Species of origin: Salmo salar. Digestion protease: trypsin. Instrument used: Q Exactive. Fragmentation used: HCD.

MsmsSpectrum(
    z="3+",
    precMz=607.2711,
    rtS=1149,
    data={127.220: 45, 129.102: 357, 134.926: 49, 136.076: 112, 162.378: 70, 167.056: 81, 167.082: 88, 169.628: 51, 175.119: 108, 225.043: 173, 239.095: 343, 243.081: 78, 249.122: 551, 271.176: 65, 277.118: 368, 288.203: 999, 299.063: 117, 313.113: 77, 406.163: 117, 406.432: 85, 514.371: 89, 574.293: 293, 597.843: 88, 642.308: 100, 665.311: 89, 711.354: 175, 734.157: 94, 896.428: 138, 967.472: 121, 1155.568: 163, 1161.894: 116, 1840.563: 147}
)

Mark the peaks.
y1 +R 175.119, y2 +L 288.203, y5 +GND 574.293, y6 +H 711.354, y8 +GQ 896.428, y9 +A 967.472, y12^2 +QST 642.308, b2 +FE 277.118, b3 +E 406.163, y2-17 271.176, a2 249.122

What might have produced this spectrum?
FEEMQSTAGQHGNDLR
Reliability: confident, 99%